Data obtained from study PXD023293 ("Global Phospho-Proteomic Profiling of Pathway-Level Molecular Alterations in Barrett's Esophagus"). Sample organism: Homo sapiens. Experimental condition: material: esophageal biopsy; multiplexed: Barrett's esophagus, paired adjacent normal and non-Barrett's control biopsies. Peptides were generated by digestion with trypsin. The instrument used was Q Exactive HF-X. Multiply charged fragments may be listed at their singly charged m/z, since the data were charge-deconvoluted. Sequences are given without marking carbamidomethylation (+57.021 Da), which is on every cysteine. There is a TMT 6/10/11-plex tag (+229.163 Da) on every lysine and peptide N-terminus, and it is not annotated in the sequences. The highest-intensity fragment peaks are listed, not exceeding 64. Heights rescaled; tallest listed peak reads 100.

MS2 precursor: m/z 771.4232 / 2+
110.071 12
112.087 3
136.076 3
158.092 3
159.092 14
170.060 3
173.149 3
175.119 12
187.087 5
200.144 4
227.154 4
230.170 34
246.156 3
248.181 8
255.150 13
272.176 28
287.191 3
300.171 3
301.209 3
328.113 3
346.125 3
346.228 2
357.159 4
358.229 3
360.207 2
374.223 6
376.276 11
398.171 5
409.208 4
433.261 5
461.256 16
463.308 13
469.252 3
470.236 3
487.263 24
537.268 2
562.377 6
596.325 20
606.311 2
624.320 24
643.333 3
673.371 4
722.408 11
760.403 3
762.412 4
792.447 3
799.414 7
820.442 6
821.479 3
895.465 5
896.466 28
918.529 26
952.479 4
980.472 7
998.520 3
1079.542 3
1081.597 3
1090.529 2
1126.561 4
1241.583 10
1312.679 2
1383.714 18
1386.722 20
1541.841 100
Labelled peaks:
| m/z | ion |
|---|---|
| 136.076 | imm. Y |
| 230.170 | tag ion |
| 287.191 | b1 |
| 346.228 | a2 |
| 357.159 | int(PVC) |
| 374.223 | b2 |
| 376.276 | y1 |
| 433.261 | a3 |
| 461.256 | b3 |
| 463.308 | y2 |
| 562.377 | y3 |
| 596.325 | a4 |
| 606.311 | b4-H2O |
| 624.320 | b4 |
| 722.408 | y4 |
| 762.412 | precursor-H2O^2 |
| 792.447 | a6 |
| 820.442 | b6 |
| 821.479 | y5 |
| 918.529 | y6 |
| 952.479 | a7 |
| 980.472 | b7 |
| 1079.542 | b8 |
| 1081.597 | y7 |
| 1541.841 | precursor |
Candidate: GSSYPVCVSK (99%)
Modified residues: only the fixed ones; Formula: C62[13C]8H114N14[15N]2O20S; Calculated monoisotopic mass: 1540.8325 Da; Bonds covered: 9 of 9; Protein: 2'-5'-oligoadenylate synthase 1 (OAS1, P00973); Organism: Homo sapiens; Observed mass: 1540.832 Da